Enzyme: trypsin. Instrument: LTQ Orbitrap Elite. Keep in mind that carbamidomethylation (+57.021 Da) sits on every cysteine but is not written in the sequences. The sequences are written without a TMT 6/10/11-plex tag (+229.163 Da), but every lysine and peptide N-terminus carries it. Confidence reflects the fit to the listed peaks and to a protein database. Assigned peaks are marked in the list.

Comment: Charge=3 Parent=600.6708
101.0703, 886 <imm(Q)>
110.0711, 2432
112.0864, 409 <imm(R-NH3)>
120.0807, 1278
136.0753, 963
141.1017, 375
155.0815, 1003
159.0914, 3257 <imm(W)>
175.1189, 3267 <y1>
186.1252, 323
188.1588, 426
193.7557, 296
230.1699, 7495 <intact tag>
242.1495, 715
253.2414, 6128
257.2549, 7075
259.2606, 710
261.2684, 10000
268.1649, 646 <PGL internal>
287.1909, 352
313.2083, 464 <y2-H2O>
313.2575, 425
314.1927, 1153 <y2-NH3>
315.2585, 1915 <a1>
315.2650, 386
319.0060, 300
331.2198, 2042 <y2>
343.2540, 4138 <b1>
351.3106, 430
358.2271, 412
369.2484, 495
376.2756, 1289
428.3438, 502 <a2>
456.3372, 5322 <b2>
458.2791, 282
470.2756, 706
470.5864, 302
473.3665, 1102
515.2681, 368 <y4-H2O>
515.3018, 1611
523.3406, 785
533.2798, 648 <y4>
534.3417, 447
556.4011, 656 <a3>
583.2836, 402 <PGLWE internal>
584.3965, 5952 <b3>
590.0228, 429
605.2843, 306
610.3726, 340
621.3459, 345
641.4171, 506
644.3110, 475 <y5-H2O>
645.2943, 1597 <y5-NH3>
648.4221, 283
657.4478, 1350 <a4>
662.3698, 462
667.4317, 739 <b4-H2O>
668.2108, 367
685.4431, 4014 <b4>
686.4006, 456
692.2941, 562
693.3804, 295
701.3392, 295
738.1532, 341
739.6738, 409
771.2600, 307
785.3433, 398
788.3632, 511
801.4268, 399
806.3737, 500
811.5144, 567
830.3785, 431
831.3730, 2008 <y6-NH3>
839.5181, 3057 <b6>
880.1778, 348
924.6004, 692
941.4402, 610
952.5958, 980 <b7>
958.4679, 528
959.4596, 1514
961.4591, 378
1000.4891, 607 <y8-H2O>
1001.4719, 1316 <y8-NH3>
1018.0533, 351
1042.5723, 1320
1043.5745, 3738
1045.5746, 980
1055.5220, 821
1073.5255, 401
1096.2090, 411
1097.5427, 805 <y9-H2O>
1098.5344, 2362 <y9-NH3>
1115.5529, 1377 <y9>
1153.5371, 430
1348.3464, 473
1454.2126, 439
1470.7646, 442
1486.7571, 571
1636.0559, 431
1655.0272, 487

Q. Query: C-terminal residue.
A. R (arginine).

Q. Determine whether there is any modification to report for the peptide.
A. No, there is none to report.

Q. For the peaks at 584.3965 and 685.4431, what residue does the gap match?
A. Difference 101.0466, in line with threonine (T) (residue mass 101.0477).

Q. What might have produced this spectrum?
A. {"IIQTPGLWESDRR": "99%"}

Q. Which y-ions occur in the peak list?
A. y1, y2, y4 and y9.

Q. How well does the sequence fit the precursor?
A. The deviation from the calculated m/z of 600.6704 is +0.7 ppm.